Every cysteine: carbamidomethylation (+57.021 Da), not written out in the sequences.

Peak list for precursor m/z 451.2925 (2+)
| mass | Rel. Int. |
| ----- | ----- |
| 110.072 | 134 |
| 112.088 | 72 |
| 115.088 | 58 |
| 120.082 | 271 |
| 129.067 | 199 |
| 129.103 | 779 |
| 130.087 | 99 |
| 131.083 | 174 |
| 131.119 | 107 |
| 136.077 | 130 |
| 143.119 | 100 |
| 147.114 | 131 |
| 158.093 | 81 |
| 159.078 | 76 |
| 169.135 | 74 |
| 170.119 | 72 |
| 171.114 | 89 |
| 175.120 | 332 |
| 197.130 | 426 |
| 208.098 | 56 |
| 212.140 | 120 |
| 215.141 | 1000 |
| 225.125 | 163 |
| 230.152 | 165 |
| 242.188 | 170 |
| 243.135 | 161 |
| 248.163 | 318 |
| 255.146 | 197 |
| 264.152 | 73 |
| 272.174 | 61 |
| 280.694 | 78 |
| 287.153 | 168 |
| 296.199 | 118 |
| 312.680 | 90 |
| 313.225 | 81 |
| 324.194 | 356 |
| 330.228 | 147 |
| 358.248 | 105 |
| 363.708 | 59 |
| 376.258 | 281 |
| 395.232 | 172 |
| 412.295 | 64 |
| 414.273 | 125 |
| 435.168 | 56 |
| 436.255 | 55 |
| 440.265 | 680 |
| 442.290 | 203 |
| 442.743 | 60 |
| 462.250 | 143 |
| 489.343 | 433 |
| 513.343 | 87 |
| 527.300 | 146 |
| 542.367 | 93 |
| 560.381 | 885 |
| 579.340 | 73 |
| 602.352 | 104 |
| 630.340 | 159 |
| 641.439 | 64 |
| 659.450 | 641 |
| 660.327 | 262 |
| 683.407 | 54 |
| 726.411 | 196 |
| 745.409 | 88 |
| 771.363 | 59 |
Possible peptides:
#1 EIVALKTK: firm
Cleavages seen: 6 of 7 | Protein: Olfactomedin-4 (OLFM4, Q6UX06) | Neutral mass: 900.570 Da
Ions assigned:
y1-H2O: 129.103
y1-NH3: 130.087
internal-VA-CO: 143.119
y1: 147.114
internal-VA: 171.114
a2: 215.141
b2-H2O: 225.125
y2-H2O: 230.152
internal-LK: 242.188
b2: 243.135
y2: 248.163
y5^2+: 280.694
internal-ALK: 313.225
b3-H2O: 324.194
y6^2+: 330.228
y3-H2O: 358.248
y3: 376.258
b4-H2O: 395.232
internal-VALK: 412.295
internal-ALKT: 414.273
precursor-H2O^2+: 442.290
y4: 489.343
y5-H2O: 542.367
y5: 560.381
y6-H2O: 641.439
y6: 659.450

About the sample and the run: The material is from Homo sapiens. Digestion enzyme: trypsin. Note that fragmentation was by HCD.